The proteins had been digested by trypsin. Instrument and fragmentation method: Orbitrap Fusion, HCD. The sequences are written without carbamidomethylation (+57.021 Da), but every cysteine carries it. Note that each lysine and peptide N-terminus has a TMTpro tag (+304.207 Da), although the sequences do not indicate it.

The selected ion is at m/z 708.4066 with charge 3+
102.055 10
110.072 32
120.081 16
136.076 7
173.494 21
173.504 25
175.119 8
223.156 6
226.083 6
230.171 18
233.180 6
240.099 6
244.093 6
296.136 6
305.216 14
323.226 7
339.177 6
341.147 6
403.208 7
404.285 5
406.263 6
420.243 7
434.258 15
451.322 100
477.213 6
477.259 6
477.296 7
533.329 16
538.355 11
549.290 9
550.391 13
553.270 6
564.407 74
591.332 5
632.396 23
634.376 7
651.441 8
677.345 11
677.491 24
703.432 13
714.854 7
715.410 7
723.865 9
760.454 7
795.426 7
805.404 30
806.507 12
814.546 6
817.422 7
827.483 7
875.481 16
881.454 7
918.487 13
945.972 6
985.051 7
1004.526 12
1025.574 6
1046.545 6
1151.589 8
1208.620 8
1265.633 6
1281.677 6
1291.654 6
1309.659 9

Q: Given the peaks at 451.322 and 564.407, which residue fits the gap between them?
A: Delta = 113.085; match: leucine or isoleucine (L/I) (residue mass 113.084).

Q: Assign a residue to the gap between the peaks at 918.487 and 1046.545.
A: Gap 128.058: glutamine (Q), residue mass 128.059.

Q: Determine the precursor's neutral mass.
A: Multiplying (m/z − 1.00728) by 3 gives a neutral mass of 2122.198 Da.

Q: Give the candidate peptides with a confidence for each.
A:
  DEQQLQGTINQLK | 0.99

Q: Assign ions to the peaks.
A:
m/z 102.055: immonium E
m/z 305.216: intact tag
m/z 420.243: b1+
m/z 451.322: y1+
m/z 549.290: b2+
m/z 564.407: y2+
m/z 677.345: b3+
m/z 805.404: b4+
m/z 806.507: y4+
m/z 918.487: b5+
m/z 1046.545: b6+

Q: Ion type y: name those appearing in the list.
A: y1, y2 and y4.

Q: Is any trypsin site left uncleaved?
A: There are none.

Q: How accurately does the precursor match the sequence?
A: Using the theoretical m/z of 708.4033, one obtains an error of +4.7 ppm.

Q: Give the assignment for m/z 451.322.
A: The peak at m/z 451.322 is assigned to y1+, which represents the last residue (K), charge 1+.